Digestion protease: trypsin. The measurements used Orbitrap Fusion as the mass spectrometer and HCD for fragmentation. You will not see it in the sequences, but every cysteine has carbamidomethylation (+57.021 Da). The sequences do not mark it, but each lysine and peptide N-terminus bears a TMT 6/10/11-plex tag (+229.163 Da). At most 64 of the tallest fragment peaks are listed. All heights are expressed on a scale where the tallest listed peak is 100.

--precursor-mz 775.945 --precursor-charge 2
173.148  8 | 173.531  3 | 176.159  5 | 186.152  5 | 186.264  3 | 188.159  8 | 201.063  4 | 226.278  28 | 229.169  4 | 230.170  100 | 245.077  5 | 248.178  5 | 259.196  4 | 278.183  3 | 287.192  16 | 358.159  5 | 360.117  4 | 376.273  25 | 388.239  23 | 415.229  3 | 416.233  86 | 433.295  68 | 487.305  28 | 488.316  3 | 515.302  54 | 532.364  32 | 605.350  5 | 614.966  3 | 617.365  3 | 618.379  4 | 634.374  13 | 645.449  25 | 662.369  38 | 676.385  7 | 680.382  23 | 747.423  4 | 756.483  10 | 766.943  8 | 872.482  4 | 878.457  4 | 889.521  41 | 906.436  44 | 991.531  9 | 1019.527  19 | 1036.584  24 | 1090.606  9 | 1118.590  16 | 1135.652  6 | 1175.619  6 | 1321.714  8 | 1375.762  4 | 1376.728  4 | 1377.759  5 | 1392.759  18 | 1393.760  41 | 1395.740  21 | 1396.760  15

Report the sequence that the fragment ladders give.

Precursor neutral mass is 1549.875 Da (m/z 775.945, charge state 2+).

Reading from the C-terminal end, the y series starts at water plus a proton (19.018):
y1 376.273: +357.255 = K(+229.16)
y2 433.295: +57.022 = G
y3 532.364: +99.069 = V
y4 645.449: +113.085 = L/I
y6 889.521: +244.072 = a gap consistent with D + E, or M(+15.99) + P
y7 1036.584: +147.063 = F
y8 1135.652: +99.068 = V
Gap between the last y ion and the whole peptide (MH+): 415.23 = a gap consistent with W, or A + D, or E + G, after taking off the terminal +229.16

For the b series, read from the N-terminus and start from a proton (1.007):
b1 287.192: +286.185 = G with the terminal +229.16
b2 416.233: +129.041 = E
b3 515.302: +99.069 = V
b4 662.369: +147.067 = F
b6 906.436: +244.067 = a gap consistent with D + E
b7 1019.527: +113.091 = L/I
b8 1118.590: +99.063 = V
b9 1175.619: +57.029 = G
(MH+ - H2O) less the final b ion: 357.25 = K(+229.16)

So far the sequence reads GEVF<244.067>LVGK, with masses in place of the unread parts. Leu and Ile weigh the same, so both are written L.

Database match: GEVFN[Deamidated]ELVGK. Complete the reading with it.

244.067 Da is N[Deamidated]E, whose residues add up to 244.070.
The whole peptide comes to 1549.876 Da, against 1549.875 measured.

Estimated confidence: 0.95
Ions assigned: 376.273 y1 +K; 433.295 y2 +G; 532.364 y3 +V; 645.449 y4 +L; 889.521 y6 +N[Deamidated]E; 1036.584 y7 +F; 1135.652 y8 +V; 287.192 b1 +G; 416.233 b2 +E; 515.302 b3 +V; 662.369 b4 +F; 906.436 b6 +N[Deamidated]E; 1019.527 b7 +L; 1118.590 b8 +V; 1175.619 b9 +G; 756.483 y5-H2O; 872.482 y6-NH3; 259.196 a1; 388.239 a2; 487.305 a3; 634.374 a4; 991.531 a7; 766.943 prec-H2O²⁺; 245.077 int N[Deamidated]E; 358.159 int N[Deamidated]EL; 230.170 cleaved tag